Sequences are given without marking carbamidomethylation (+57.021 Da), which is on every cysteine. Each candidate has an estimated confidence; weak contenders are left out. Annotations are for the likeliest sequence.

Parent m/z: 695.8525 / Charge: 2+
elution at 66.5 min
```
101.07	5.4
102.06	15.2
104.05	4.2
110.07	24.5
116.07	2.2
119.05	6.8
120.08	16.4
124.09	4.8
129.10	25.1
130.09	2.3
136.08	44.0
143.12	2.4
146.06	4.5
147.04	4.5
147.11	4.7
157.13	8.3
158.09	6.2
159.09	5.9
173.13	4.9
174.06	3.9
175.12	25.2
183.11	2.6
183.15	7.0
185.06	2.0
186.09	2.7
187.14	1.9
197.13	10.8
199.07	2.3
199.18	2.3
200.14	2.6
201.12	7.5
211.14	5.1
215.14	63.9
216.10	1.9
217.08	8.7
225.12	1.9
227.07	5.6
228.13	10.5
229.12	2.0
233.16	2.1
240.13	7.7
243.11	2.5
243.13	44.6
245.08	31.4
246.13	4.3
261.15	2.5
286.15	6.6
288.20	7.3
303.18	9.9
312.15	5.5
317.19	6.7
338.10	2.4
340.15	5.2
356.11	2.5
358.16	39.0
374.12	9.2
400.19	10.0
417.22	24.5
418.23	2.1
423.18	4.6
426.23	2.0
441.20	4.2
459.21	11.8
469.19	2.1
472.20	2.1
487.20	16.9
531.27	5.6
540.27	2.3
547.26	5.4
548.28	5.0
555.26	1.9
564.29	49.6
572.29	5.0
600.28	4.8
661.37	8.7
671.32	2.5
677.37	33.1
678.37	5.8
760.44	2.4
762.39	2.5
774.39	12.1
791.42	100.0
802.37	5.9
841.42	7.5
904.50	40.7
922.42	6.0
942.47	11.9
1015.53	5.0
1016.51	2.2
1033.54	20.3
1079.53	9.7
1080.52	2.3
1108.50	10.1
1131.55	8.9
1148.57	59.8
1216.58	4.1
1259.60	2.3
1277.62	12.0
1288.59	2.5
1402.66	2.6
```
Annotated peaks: 175.12 y1+ +R | 303.18 y2+ +Q | 417.22 y3+ +N | 564.29 y4+ +F | 677.37 y5+ +L | 791.42 y6+ +N | 904.50 y7+ +I | 1033.54 y8+ +E | 1148.57 y9+ +D | 1277.62 y10+ +E | 243.13 b2+ +LE | 358.16 b3+ +D | 487.20 b4+ +E | 1216.58 b10+ | 158.09 y1-NH3+ | 286.15 y2-NH3+ | 400.19 y3-NH3+ | 547.26 y4-NH3+ | 774.39 y6-NH3+ | 1015.53 y8-H2O+ | 1016.51 y8-NH3+ | 1131.55 y9-NH3+ | 1259.60 y10-H2O+ | 225.12 b2-H2O+ | 340.15 b3-H2O+ | 469.19 b4-H2O+ | 215.14 a2+ | 459.21 a4+ | 200.14 int(IN-CO) | 217.08 int(ED-CO) | 227.07 int(ED-H2O) | 228.13 int(IN) | 243.11 int(NQ) | 245.08 int(ED) | 356.11 int(EDE-H2O) | 374.12 int(EDE) | 101.07 imm. Q | 102.06 imm. E | 120.08 imm. F
Likeliest peptide: LEDEINLFNQR (0.99)
Explained intensity: 67% | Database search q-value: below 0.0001 | Taxon: Dreissena polymorpha | Neutral mass: 1389.690 Da

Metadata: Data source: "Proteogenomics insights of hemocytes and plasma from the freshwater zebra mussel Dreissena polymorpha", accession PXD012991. The biological source of the sample is Dreissena polymorpha. Digestion enzyme: trypsin. The instrument used was Q Exactive.